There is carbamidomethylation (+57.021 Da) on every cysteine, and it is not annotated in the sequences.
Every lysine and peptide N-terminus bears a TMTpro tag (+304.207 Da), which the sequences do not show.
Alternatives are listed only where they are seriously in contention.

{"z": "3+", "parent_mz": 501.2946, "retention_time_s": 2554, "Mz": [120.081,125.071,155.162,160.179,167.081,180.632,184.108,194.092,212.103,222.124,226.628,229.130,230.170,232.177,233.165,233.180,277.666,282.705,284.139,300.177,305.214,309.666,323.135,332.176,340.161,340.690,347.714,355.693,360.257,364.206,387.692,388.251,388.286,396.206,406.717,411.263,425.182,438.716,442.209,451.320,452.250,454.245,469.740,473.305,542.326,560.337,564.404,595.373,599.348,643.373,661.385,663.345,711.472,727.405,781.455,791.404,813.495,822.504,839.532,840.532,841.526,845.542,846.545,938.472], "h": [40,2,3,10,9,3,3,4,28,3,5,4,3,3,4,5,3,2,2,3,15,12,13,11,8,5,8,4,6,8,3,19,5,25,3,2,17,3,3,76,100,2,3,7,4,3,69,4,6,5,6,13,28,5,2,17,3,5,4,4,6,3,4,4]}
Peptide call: M[Oxidation]PNQFLK
Conf.: 0.98
Precursor mass error: +0.0 ppm
Intensity explained: 61%
Cleavages seen: 5 of 6
Source protein: Ryanodine receptor 2 (Ryr2, E9Q401)
Protein positions: 1600-1606
Order not shown by the fragments: P2-N3
Peak assignments: y(1) (451.320) | y(2) (564.404) | y(2)^2 (282.705) | y(3) (711.472) | y(4) (839.532) | b(1) (452.250) | b(3) (663.345) | b(4) (791.404) | b(5) (938.472) | y(4)-NH3 (822.504) | b(3)-CH4SO (599.348) | b(4)-CH4SO (727.405) | int. PN-CO (184.108) | int. PN (212.103) | int. PNQ (340.161) | imm F (120.081) | whole tag (305.214)

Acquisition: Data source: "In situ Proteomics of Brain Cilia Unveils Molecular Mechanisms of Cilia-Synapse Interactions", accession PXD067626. Sample from Mus musculus. Recorded for this sample: extract: streptavidin-enriched biotinylated proteins; fraction: fraction 10. Digested with trypsin. Spectra were acquired by HCD fragmentation.